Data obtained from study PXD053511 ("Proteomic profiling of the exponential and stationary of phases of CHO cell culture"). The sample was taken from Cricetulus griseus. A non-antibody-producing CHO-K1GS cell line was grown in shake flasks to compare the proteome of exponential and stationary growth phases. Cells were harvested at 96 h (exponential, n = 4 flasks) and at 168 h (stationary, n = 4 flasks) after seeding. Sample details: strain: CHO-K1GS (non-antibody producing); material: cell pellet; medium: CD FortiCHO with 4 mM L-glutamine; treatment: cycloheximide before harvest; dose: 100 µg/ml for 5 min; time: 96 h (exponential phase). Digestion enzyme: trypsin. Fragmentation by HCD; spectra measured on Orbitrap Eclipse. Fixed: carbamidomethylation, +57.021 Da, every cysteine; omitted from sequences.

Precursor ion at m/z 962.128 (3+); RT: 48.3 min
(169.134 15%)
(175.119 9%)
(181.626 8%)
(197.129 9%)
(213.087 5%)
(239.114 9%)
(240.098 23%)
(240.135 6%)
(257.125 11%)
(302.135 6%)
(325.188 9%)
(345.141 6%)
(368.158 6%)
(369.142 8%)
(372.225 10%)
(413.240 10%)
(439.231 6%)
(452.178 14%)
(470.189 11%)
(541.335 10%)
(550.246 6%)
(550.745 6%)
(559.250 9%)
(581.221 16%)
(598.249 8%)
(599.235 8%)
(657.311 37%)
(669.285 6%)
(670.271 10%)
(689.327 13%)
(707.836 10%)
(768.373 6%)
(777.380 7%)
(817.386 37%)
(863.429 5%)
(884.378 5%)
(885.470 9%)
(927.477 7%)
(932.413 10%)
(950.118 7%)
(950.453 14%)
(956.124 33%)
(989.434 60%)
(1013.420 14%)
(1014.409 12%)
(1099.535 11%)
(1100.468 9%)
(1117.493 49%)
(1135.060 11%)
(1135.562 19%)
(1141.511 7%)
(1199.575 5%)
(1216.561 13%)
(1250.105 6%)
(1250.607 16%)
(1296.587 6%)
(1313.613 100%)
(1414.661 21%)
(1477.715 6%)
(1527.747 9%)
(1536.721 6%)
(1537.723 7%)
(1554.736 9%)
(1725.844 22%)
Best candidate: QQETEASQEKPTLTPVQGDGASYYTR
Confidence: 99%
Other possibilities: nothing close
Mods: none; Calculated monoisotopic mass: 2883.3523 Da; Explained intensity: 86%; Backbone bonds with an ion: 18 of 25; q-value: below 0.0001; Order not fixed by the main ion series: S7-E9, P11-T12, G20-A21, S22-Y23, Y24-T25
Interpreted peaks:
(169.134 15%) "internal PV-CO"
(175.119 9%) "y1"
(181.626 8%) "?"
(197.129 9%) "internal PV"
(213.087 5%) "?"
(239.114 9%) "b2-H2O"
(240.098 23%) "b2-NH3"
(240.135 6%) "?"
(257.125 11%) "b2"
(302.135 6%) "internal TEA"
(325.188 9%) "internal PVQ"
(345.141 6%) "internal SQE"
(368.158 6%) "b3-H2O"
(369.142 8%) "b3-NH3"
(372.225 10%) "?"
(413.240 10%) "internal PTLT"
(439.231 6%) "y3"
(452.178 14%) "?"
(470.189 11%) "b4-NH3"
(541.335 10%) "?"
(550.246 6%) "y10-H2O^2"
(550.745 6%) "y10-H2O^2 M+1"
(559.250 9%) "y10^2"
(581.221 16%) "?"
(598.249 8%) "b5-H2O"
(599.235 8%) "b5-NH3"
(657.311 37%) "y12^2"
(669.285 6%) "b6-H2O"
(670.271 10%) "b6-NH3"
(689.327 13%) "y5"
(707.836 10%) "y13^2"
(768.373 6%) "?"
(777.380 7%) "b14-H2O^2"
(817.386 37%) "y7"
(863.429 5%) "y16^2"
(884.378 5%) "b8-H2O"
(885.470 9%) "?"
(927.477 7%) "y17^2"
(932.413 10%) "y8"
(950.118 7%) "?"
(950.453 14%) "?"
(956.124 33%) "parent-H2O^3"
(989.434 60%) "y9"
(1013.420 14%) "b9-H2O"
(1014.409 12%) "b9-NH3"
(1099.535 11%) "y20^2"
(1100.468 9%) "y10-NH3"
(1117.493 49%) "y10"
(1135.060 11%) "y21^2"
(1135.562 19%) "y21^2 M+1"
(1141.511 7%) "b10-H2O"
(1199.575 5%) "y22^2"
(1216.561 13%) "y11"
(1250.105 6%) "y23^2"
(1250.607 16%) "y23^2 M+1"
(1296.587 6%) "y12-NH3"
(1313.613 100%) "y12"
(1414.661 21%) "y13"
(1477.715 6%) "?"
(1527.747 9%) "y14"
(1536.721 6%) "?"
(1537.723 7%) "?"
(1554.736 9%) "b14-NH3"
(1725.844 22%) "y16"